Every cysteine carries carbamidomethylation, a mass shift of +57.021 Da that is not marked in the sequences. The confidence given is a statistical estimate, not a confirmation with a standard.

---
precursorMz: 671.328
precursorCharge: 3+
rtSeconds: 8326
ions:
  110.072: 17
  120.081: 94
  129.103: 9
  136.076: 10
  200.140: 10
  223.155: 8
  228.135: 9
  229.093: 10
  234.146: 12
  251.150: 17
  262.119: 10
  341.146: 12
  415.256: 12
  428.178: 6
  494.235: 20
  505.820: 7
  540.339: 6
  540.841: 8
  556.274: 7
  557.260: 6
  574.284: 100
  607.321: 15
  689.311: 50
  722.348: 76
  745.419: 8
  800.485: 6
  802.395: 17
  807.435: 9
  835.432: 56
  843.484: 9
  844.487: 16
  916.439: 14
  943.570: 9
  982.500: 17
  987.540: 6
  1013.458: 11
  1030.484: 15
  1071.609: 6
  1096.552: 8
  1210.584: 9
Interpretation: HLNEIDLFNNIDPNESK
Confidence: high
Lower-ranked matches: none close
PTMs: none
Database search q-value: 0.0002
Protein: Prostaglandin E synthase 3 (PTGES3, Q90955)
Species: Gallus gallus
Measured neutral mass: 2010.962 Da
Stretches of unproven order: H1-L2, N3-E4, P13-E15, S16-K17
Peak assignments: 110.072: imm H, 120.081: imm F, 129.103: y1-H2O+, 200.140: int(LN-CO), 223.155: a2+, 228.135: int(LN), 229.093: int(NN), 234.146: y2+, 251.150: b2+, 262.119: int(FN), 341.146: int(PNE), 428.178: int(PNES), 494.235: b4+, 556.274: y5-H2O+, 557.260: y5-NH3+, 574.284: y5+, 607.321: b5+, 689.311: y6+, 722.348: b6+, 802.395: y7+, 807.435: a7+, 835.432: b7+, 916.439: y8+, 982.500: b8+, 1013.458: y9-NH3+, 1030.484: y9+, 1096.552: b9+, 1210.584: b10+

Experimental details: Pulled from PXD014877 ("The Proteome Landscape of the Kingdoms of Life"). The sample: organism: Gallus gallus; fraction: high-pH fraction 7. Digestion was done with trypsin. These are HCD spectra acquired on Q Exactive.